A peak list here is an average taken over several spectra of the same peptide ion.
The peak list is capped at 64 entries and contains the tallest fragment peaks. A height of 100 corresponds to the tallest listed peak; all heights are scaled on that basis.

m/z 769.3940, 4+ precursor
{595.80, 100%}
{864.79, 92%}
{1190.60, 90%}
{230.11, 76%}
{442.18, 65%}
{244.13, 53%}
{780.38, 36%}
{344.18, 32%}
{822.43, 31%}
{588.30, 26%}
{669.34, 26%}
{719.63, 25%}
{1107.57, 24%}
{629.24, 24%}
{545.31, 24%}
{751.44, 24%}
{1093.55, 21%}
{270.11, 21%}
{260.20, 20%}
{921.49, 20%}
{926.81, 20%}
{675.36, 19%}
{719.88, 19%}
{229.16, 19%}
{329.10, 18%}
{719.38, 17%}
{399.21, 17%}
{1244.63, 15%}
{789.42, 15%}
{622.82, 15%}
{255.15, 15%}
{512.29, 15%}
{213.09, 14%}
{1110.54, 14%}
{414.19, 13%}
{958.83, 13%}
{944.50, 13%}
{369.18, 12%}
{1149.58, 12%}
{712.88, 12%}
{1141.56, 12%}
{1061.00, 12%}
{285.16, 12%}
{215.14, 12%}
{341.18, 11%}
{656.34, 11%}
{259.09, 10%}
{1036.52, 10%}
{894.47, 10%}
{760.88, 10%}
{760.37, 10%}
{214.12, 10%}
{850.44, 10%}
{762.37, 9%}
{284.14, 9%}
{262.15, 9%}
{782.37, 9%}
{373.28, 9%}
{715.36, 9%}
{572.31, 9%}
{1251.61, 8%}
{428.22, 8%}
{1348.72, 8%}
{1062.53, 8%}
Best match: EAPGQPEPVRTVDALGNVHYDDNQVILK (strong)
Modified residues: none; Formula: C134H212N38O45; Monoisotopic mass: 3073.5469 Da; Backbone bonds with an ion: 8 of 27; Protein match: LPS-assembly protein LptD (lptD, P31554); Position in protein: 93-120
Assigned peaks: 864.79 -> y23+++, 719.63 -> y26++++ isotope, 1107.57 -> y9, 260.20 -> y2, 719.88 -> y26++++ 2nd isotope, 719.38 -> y26++++, 1244.63 -> y10, 789.42 -> y21+++, 622.82 -> y10++, 958.83 -> y26+++, 944.50 -> y8, 373.28 -> y3, 715.36 -> b14-H2O++

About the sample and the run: Derived from Escherichia coli. The method of fragmentation was HCD.